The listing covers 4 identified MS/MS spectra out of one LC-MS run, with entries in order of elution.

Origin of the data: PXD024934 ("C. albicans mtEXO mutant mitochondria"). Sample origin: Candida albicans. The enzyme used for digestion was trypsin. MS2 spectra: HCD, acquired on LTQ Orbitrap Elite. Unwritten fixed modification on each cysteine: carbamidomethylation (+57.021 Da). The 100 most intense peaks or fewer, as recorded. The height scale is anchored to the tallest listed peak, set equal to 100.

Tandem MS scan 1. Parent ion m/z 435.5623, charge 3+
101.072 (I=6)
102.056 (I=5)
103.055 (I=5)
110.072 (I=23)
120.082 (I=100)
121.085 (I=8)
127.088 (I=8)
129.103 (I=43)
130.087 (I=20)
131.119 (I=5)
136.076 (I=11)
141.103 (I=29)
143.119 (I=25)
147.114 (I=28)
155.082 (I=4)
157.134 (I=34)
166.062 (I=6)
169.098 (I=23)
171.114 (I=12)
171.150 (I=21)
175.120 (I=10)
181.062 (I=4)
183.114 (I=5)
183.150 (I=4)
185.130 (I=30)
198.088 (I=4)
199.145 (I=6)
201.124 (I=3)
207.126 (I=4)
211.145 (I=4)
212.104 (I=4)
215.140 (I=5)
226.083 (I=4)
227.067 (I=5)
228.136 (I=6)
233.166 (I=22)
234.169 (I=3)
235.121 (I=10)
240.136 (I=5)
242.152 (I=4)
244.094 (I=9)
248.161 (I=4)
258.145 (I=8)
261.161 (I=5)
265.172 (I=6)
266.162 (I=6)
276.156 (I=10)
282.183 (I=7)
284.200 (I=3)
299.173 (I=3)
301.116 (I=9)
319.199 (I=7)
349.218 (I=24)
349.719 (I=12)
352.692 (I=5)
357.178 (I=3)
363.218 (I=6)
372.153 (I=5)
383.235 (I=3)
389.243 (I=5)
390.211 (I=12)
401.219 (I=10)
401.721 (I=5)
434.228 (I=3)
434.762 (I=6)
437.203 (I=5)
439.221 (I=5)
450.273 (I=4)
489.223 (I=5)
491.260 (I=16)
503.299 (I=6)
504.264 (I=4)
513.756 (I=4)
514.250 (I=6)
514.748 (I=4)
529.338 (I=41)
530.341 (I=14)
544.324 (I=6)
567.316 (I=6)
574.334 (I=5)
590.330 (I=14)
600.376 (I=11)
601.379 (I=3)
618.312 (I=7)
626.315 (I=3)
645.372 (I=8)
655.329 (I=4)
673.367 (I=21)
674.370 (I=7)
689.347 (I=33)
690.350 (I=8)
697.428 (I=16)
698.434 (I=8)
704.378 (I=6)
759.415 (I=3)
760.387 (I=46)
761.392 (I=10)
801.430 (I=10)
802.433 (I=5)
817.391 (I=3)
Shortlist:
- FLQDPHKYEK (99%)
Assignments:
101.072  Q immonium
102.056  E immonium
110.072  H immonium
120.082  F immonium
121.085  F immonium 13C
129.103  y1-H2O
130.087  y1-NH3
136.076  Y immonium
147.114  y1
233.166  a2
234.169  a2 13C
258.145  y2-H2O
261.161  b2
276.156  y2
352.692  y5++
357.178  internal-LQD
363.218  internal-PHK
401.219  y6++
401.721  y6++ 13C
439.221  y3
513.756  y8-H2O++
514.250  y8-NH3++
514.748  y8-NH3++ 13C
567.316  y4
704.378  y5
801.430  y6
802.433  y6 13C

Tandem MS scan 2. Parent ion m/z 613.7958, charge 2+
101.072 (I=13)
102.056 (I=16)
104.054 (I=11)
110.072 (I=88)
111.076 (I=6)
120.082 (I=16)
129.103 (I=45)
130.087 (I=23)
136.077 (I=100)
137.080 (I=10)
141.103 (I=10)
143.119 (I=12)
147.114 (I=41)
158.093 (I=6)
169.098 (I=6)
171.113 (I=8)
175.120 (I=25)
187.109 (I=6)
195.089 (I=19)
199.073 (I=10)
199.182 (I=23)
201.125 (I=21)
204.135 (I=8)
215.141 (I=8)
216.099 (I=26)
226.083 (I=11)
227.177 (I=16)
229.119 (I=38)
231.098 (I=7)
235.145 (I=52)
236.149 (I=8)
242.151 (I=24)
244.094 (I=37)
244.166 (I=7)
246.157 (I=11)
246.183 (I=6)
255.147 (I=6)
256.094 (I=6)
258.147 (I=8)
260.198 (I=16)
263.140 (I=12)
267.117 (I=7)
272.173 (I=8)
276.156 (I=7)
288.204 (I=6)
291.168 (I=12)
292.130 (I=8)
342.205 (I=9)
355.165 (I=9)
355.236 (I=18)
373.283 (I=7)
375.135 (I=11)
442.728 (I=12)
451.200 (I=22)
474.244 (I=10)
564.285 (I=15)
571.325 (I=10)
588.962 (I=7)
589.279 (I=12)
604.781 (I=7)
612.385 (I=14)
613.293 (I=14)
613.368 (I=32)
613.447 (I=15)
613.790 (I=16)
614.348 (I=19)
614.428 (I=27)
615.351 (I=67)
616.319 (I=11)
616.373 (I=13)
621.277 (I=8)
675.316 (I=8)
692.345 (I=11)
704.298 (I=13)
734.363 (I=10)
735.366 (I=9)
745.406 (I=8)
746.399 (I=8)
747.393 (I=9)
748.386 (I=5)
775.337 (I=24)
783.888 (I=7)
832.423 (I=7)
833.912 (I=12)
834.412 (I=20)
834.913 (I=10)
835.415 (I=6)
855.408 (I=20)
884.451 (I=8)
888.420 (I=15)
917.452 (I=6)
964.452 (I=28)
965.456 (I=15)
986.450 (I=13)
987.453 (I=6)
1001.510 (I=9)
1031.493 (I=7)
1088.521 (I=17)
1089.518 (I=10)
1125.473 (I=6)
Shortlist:
- YVTELTDEEK (99%)
Assignments:
102.056  E immonium
129.103  y1-H2O
130.087  y1-NH3
136.077  Y immonium
137.080  Y immonium 13C
147.114  y1
235.145  a2
236.149  a2 13C
258.147  y2-H2O
263.140  b2
276.156  y2
621.277  y5
734.363  y6
735.366  y6 13C
964.452  y8
965.456  y8 13C

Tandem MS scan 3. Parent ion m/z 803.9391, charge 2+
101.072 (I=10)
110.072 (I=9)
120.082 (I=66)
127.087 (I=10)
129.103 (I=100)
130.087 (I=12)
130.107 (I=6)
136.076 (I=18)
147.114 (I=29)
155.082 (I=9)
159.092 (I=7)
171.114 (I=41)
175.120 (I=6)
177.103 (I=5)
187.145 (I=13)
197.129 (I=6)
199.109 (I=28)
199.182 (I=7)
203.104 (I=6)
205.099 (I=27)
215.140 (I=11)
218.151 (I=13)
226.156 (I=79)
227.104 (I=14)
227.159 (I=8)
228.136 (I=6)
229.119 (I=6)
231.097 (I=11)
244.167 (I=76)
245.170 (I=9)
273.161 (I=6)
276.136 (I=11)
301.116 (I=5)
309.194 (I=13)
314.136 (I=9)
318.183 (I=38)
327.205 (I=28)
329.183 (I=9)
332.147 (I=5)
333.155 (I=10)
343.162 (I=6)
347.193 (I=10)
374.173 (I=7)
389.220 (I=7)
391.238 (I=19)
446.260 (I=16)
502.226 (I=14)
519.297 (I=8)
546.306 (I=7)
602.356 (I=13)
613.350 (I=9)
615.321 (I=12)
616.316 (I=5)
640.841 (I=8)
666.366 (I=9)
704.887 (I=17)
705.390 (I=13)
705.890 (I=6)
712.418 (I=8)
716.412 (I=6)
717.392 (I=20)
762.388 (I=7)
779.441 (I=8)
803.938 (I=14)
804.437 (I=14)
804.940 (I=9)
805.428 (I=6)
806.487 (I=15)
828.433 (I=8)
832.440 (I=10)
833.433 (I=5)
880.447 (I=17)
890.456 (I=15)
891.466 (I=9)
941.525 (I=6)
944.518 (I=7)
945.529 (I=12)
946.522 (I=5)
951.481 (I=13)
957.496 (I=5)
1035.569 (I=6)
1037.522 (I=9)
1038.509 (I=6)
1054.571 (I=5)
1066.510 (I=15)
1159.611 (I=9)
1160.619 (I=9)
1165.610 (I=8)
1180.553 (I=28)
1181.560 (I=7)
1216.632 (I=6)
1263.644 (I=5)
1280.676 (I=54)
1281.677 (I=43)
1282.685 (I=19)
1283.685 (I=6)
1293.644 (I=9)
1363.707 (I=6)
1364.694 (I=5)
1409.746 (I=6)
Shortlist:
- TPKPEFQLFQFPK (99%)
Assignments:
101.072  Q immonium
120.082  F immonium
129.103  y1-H2O
130.087  y1-NH3
130.107  y1-H2O 13C
147.114  y1
171.114  a2
199.109  b2
226.156  y2-H2O
227.159  y2-H2O 13C
244.167  y2
245.170  y2 13C
309.194  b3-H2O
327.205  b3
374.173  internal-PEF
389.220  internal-FQL
391.238  y3
519.297  y4
615.321  internal-PEFQL
640.841  y10++
666.366  y5
704.887  y11++
705.390  y11++ 13C
705.890  y11++ 13C2
762.388  internal-PEFQLF
779.441  y6
803.938  parent++
804.437  parent++ 13C
804.940  parent++ 13C2
828.433  b7
941.525  b8
1054.571  y8
1165.610  y9-H2O
1216.632  b10
1263.644  y10-NH3
1280.676  y10
1281.677  y10 13C
1282.685  y10 13C2
1283.685  y10 13C3
1363.707  b11

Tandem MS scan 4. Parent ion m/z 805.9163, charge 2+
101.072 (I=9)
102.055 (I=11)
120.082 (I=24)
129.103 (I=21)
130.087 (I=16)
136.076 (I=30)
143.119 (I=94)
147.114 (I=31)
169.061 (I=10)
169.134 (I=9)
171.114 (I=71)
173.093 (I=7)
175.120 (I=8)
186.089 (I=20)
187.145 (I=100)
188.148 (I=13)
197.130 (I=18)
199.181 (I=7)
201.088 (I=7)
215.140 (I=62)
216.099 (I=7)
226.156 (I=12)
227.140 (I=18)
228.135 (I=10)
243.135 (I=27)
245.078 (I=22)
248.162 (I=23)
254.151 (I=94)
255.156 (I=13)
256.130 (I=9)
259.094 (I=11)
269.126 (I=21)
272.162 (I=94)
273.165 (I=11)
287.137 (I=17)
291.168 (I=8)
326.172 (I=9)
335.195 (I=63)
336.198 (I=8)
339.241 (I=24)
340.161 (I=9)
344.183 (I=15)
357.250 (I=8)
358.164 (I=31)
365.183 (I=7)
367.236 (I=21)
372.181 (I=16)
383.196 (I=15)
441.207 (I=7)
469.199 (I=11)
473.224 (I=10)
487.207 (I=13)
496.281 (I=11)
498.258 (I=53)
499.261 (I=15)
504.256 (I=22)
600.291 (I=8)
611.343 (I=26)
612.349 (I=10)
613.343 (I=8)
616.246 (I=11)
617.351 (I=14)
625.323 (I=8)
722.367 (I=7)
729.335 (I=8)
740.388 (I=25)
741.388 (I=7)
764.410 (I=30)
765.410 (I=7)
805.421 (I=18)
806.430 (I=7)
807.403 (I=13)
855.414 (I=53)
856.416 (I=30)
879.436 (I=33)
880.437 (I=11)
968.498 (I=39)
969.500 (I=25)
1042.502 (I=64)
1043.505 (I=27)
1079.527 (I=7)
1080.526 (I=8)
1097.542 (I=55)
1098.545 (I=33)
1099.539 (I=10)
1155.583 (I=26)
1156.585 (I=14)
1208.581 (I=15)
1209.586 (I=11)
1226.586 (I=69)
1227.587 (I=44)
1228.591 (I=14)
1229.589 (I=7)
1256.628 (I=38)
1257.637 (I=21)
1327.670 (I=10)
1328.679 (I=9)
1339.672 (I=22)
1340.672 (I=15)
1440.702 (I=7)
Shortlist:
- GLTLEEIDELYSTK (99%)
Assignments:
102.055  E immonium
129.103  y1-H2O
130.087  y1-NH3
136.076  Y immonium
143.119  a2
147.114  y1
171.114  b2
187.145  internal-LT-CO
188.148  internal-LT-CO 13C
197.130  internal-LT-H2O
215.140  internal-LT
243.135  internal-LE
245.078  internal-DE
248.162  y2
254.151  b3-H2O
255.156  b3-H2O 13C
259.094  internal-EE
272.162  b3
273.165  b3 13C
326.172  internal-TLE-H2O
335.195  y3
336.198  y3 13C
344.183  internal-TLE
358.164  internal-EID
367.236  b4-H2O
372.181  internal-LEE
473.224  internal-TLEE
487.207  internal-EEID
496.281  b5-H2O
498.258  y4
499.261  y4 13C
611.343  y5
612.349  y5 13C
625.323  b6-H2O
740.388  y6
741.388  y6 13C
855.414  y7
856.416  y7 13C
968.498  y8
969.500  y8 13C
1079.527  y9-H2O
1080.526  y9-H2O 13C
1097.542  y9
1098.545  y9 13C
1099.539  y9 13C2
1208.581  y10-H2O
1209.586  y10-H2O 13C
1226.586  y10
1227.587  y10 13C
1228.591  y10 13C2
1229.589  y10 13C3
1339.672  y11
1340.672  y11 13C